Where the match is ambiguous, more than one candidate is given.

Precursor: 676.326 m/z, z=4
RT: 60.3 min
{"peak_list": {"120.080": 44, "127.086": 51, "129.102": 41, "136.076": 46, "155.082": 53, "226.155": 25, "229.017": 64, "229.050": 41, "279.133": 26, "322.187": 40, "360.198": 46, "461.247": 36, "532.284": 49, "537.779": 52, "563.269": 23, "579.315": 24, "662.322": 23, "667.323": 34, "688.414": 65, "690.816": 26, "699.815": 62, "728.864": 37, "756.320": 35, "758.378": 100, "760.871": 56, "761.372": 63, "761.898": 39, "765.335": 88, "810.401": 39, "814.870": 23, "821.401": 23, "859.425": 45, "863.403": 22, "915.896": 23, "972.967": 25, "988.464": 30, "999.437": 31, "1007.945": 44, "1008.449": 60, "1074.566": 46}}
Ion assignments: y4 = 360.20 | y5 = 461.25 | y6 = 532.28 | y8 = 758.38 | y9 = 859.43 | y10 = 988.46 | y11++ = 563.27 | y14++ = 699.82 | y15++ = 765.34 | y16++ = 814.87 | y18++ = 915.90 | y20++ = 1007.95 | b2 = 155.08 | b7 = 688.41 | b11 = 1074.57 | b11++ = 537.78 | b19++ = 972.97 | y14-H2O++ = 690.82 | y20-NH3++ = 999.44 | a2 = 127.09 | a3 = 226.16 | int(LAH) = 322.19 | y20++ isotope = 1008.45
Possible identities:
1. GPVLAHLPSSDVMASN[+0.9840]HETPEATGAGR (probable, 95%)
Modifications: deamidation on N16
Monoisotopic mass: 2701.2766 Da
Backbone bonds with an ion: 13 of 26
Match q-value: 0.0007
Neutral mass: 2701.275 Da
Residues whose order the peaks leave open: G1-P2, V3-L7, P8-S9, S10-D11, A14-N16, P20-E21, G24-R27

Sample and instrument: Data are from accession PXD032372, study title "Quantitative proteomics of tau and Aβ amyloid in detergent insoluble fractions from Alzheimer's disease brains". Sample from Homo sapiens. The sample: material: frontal cortex; clinical group: Alzheimer's disease. Enzymatic digestion was performed using trypsin. Instrument used: Orbitrap Eclipse. Fragmentation used: HCD.